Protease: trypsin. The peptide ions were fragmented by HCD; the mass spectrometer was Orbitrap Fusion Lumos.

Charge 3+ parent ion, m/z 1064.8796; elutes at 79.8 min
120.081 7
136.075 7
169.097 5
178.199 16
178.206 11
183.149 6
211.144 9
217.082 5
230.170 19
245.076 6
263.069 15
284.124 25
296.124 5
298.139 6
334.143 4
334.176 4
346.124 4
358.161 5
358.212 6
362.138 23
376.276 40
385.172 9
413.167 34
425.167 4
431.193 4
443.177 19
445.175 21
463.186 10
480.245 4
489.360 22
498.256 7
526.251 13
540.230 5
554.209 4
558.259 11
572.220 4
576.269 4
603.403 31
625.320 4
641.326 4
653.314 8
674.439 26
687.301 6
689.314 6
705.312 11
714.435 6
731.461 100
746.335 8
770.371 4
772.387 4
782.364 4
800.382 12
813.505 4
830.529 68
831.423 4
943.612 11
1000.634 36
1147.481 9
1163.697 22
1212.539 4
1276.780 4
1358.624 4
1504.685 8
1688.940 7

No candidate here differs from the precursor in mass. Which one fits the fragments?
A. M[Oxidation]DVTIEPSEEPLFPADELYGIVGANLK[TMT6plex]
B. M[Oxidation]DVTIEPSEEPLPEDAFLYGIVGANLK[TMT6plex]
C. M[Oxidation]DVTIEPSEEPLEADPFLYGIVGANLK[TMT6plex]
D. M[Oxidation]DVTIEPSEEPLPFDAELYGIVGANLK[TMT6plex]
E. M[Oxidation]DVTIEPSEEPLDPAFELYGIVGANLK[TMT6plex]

It's A: M[Oxidation]DVTIEPSEEPLFPADELYGIVGANLK[TMT6plex].

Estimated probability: 99%
Identified fragments:
ion	m/z
y_5	731.46
y_6	830.53
y_1	376.28
y_8	1000.63
int. PADE	413.17
y_3	603.40
y_4	674.44
int. PAD	284.12
b_3	362.14
y_2	489.36
y_9	1163.70
b_4-H2O	445.18
whole tag	230.17
int. EPSE	443.18
b_2	263.07
int. PADEL	526.25
b_5-H2O	558.26
b_6	705.31
y_7	943.61
b_4	463.19
int. PL	211.14
b_10	1147.48
int. PSEEPL	653.31
b_13	1504.69
y_14	1688.94
immonium Y	136.08
immonium F	120.08
b_6-H2O	687.30
int. PL-CO	183.15
b_3-CH4SO	298.14
int. DE	245.08
int. PLF	358.21
y_5-NH3	714.44
int. PADELY	689.31
int. DEL	358.16
int. SE	217.08
int. PSEEP	540.23
int. PA	169.10
b_5	576.27
int. SEE	346.12
int. PLFPAD	641.33
int. LYG	334.18
a_3	334.14
y_6-NH3	813.51
y_10	1276.78
int. FPAD	431.19